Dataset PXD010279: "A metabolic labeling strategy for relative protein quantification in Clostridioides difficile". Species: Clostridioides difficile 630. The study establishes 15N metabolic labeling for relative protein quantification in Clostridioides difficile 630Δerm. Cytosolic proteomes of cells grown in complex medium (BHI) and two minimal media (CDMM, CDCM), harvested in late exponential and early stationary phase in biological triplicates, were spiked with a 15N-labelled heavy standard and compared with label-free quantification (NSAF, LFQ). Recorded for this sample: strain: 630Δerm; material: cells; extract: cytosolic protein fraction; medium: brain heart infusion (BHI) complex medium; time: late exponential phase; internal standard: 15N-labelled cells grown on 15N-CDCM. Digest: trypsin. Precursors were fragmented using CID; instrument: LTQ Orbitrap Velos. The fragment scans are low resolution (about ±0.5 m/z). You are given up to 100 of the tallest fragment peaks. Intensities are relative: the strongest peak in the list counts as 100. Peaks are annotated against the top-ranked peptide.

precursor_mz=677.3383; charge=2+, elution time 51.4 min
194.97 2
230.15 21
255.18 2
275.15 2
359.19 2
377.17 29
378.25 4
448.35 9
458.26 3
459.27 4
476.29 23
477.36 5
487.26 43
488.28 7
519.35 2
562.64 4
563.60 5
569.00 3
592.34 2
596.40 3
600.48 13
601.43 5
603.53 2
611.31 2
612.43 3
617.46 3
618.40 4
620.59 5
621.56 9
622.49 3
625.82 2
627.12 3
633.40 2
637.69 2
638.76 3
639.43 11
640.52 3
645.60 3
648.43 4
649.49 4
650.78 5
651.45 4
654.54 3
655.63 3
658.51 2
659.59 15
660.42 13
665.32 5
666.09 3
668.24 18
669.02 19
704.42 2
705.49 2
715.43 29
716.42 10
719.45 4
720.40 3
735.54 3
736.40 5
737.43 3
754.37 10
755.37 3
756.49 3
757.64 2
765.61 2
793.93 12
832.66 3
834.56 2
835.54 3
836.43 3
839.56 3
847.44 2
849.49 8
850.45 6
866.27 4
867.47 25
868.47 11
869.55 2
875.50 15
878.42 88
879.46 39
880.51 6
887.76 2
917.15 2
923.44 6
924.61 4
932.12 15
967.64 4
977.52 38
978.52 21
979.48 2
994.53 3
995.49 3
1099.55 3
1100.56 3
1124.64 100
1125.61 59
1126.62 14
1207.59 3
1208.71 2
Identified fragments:
y3 275.15
y5 487.26
y6 600.48
y7 715.43
y8 878.42
y9 977.52
y10 1124.64
b2 230.15
b3 377.17
b4 476.29
b5 639.43
b6 754.37
b7 867.47
b11 1207.59
b3-H2O 359.19
b4-H2O 458.26
b4-NH3 459.27
b6-H2O 736.40
b7-H2O 849.49
a4 448.35
a5 611.31
p-H2O(2+) 668.24
b3 M+1 378.25
b4 M+1 477.36
y5 M+1 488.28
y6 M+1 601.43
b5 M+1 640.52
y7 M+1 716.42
b6 M+1 755.37
b7 M+1 868.47
y8 M+1 879.46
y9 M+1 978.52
y10 M+1 1125.61
b11 M+1 1208.71
Possible sequences:
1. TQFVYDIPDGAK 0.99
PTMs: none; Calculated mass: 1352.6612 Da; Precursor error: +0.6 ppm; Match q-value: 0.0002; Organism: Clostridioides difficile; Observed mass: 1352.662 Da